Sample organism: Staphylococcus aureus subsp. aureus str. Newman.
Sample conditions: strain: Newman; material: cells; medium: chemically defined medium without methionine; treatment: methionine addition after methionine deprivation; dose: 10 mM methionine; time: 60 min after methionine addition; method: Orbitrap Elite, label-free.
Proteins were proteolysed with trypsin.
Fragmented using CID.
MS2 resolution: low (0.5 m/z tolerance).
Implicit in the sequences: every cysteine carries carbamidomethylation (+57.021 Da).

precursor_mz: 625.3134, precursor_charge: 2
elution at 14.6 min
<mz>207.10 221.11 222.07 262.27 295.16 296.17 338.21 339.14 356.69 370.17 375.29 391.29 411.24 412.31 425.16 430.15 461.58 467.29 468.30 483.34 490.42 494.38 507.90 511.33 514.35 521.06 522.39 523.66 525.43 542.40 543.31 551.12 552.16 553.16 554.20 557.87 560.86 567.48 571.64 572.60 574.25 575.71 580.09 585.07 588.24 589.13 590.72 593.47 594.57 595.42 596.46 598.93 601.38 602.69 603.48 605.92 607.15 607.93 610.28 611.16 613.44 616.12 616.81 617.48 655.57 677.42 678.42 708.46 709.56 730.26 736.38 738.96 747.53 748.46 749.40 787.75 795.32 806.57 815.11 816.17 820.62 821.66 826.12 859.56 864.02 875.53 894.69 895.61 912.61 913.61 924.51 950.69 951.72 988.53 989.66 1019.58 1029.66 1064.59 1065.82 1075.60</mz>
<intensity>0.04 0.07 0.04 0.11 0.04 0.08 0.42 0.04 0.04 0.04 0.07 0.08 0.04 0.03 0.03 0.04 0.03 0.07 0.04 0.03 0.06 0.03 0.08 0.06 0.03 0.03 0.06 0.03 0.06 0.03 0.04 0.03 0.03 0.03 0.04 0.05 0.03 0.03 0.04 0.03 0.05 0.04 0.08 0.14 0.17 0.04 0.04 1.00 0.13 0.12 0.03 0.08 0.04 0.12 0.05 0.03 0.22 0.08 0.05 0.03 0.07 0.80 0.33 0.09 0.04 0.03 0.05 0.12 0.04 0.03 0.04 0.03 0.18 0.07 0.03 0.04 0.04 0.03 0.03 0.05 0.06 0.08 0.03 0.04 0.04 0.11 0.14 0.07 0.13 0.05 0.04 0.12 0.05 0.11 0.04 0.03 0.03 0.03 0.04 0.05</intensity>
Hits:
1. M[Oxidation]NLKQEVESR, probability 98%
Formula: C50H88N16O19S
Calculated monoisotopic mass: 1248.6132 Da
Precursor error: -0.8 ppm
Backbone bonds with an ion: 6 of 9
Order taken from the database: M1-L3, Q5-E6
Ions assigned: 262.27 = y2 | 375.29 = b3 | 391.29 = y3 | 490.42 = y4 | 601.38 = y5-H2O | 613.44 = b5-H2O | 616.12 = p-H2O 2+ | 747.53 = y6 | 748.46 = y6 M+1 | 859.56 = b7 | 875.53 = y7 | 988.53 = b8 or y8 | 1075.60 = b9